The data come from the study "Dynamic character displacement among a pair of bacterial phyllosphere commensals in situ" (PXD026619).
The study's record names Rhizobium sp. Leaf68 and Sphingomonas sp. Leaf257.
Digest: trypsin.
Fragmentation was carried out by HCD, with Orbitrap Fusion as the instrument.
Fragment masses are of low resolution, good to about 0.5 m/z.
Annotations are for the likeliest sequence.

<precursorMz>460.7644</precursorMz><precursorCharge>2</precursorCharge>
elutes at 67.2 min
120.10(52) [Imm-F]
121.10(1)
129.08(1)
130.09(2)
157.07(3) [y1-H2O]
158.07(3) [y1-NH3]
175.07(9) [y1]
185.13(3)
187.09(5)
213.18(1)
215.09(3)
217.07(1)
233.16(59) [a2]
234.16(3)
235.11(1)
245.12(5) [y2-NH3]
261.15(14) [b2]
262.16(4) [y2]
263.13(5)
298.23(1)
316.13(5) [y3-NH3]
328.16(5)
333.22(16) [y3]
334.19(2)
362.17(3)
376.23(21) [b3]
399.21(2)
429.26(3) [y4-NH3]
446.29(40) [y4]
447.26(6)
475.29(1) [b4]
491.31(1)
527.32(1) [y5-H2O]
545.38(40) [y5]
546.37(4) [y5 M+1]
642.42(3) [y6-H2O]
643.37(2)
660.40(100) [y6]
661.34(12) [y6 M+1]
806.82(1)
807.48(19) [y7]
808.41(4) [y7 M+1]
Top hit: LFDVLASR (0.99)
Elemental formula: C42H69N11O12; Precursor error: +1.7 ppm; Share of listed intensity explained: 89%; Bonds covered: 7 of 7; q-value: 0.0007; Observed mass: 919.514 Da